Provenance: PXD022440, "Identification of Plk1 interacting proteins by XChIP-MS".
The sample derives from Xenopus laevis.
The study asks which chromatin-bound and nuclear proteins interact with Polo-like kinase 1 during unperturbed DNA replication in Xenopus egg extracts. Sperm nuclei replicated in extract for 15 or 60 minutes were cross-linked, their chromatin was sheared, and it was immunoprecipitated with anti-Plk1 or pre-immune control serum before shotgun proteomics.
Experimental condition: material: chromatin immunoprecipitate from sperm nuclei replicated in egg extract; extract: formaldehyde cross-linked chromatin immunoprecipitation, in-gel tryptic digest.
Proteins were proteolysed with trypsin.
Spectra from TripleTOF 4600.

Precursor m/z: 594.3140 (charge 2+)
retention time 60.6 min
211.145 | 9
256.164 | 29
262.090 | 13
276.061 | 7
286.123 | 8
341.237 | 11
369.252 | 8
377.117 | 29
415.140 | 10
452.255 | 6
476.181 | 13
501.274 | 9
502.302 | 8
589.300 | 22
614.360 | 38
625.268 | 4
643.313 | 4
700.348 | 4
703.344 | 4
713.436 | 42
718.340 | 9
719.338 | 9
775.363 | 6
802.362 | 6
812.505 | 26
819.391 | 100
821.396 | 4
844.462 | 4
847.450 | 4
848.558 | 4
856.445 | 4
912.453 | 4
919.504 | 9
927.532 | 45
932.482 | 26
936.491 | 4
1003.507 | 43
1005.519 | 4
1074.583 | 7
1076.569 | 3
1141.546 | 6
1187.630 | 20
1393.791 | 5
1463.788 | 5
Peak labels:
- y5+, 589.300
- y6+ +E, 718.340
- y7+ +T, 819.391
- y8+ +I, 932.482
- y9+ +A, 1003.507
- b3+ +LAA, 256.164
- b4+ +I, 369.252
- y7-NH3+, 802.362
- p+, 1187.630
Candidates, best first:
- LAAITEEGVER 99%
Mods: none
Elemental formula: C50H86N14O19
Monoisotopic mass: 1186.6194 Da
Precursor error: -5.0 ppm
Precursor neutral mass: 1186.613 Da